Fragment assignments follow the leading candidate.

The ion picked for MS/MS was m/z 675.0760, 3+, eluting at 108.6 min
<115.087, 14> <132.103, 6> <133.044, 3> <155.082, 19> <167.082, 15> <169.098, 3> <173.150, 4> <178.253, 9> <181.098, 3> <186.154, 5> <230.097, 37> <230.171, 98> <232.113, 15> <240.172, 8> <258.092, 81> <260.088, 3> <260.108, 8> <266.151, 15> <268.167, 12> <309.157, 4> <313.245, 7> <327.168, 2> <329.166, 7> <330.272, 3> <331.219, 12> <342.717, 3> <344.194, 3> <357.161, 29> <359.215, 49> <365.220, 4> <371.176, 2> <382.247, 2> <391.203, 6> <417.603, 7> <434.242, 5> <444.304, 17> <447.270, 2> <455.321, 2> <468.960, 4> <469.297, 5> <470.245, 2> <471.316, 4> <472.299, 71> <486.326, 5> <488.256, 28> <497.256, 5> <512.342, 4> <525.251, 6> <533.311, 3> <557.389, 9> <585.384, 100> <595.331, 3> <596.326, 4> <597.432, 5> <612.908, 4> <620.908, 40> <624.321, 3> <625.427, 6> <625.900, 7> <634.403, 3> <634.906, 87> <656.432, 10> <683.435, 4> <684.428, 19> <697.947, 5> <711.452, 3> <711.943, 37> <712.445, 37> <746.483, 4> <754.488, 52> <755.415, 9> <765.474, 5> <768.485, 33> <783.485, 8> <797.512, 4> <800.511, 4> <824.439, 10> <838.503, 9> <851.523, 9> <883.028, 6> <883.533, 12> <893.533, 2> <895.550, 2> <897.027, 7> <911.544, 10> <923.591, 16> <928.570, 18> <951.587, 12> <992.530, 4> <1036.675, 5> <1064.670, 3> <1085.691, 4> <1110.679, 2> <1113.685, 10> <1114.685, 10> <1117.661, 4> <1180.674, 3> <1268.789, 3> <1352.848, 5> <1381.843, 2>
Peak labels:
| m/z | ion |
|---|---|
| 132.10 | y1 |
| 391.20 | y3 |
| 488.26 | y4 |
| 755.42 | y7 |
| 359.22 | b1 |
| 472.30 | b2 |
| 585.38 | b3 |
| 783.49 | b5 |
| 911.54 | b6 |
| 634.91 | b7++ |
| 683.44 | b8++ |
| 711.94 | b9++ |
| 768.49 | b10++ |
| 897.03 | b12++ |
| 470.25 | y4-H2O |
| 765.47 | b5-H2O |
| 893.53 | b6-H2O |
| 625.90 | b7-H2O++ |
| 331.22 | a1 |
| 444.30 | a2 |
| 557.39 | a3 |
| 268.17 | internal PGL |
| 309.16 | internal PTQ-H2O |
| 327.17 | internal PTQ |
| 357.16 | internal PC(+57.02)V |
| 365.22 | internal PGLP |
| 371.18 | internal LPC(+57.02) |
| 512.34 | internal K(+229.16)PG |
| 525.25 | internal PGLPC(+57.02) |
| 624.32 | internal PGLPC(+57.02)V |
| 625.43 | internal K(+229.16)PGL |
| 684.43 | internal PTQK(+229.16) |
| 838.50 | internal PTQK(+229.16)PG |
| 133.04 | imm. C(cam) |
| 230.17 | whole tag |
| 712.45 | b9++ M+1 |
Putative peptide: (+229.16)-EILPTQK(+229.16)PGLPC(+57.02)VL, 99%
Chemical formula: C87[13C]8H161N19[15N]2O24S
Theoretical neutral mass: 2022.1953 Da
Precursor mass error: +5.4 ppm
Bond coverage: 12 of 13
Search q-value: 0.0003
From protein: Succinate--CoA ligase (ADP-forming) (Dhaf_3089, B8G051)
Protein's organism: Desulfitobacterium hafniense
Measured neutral mass: 2022.206 Da

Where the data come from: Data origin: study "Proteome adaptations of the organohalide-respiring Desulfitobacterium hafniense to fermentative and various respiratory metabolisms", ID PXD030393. The sample under study is from Desulfitobacterium hafniense DCB-2. The peptides come from proteins digested with trypsin. Acquisition details: instrument Orbitrap Fusion Lumos, fragmentation HCD.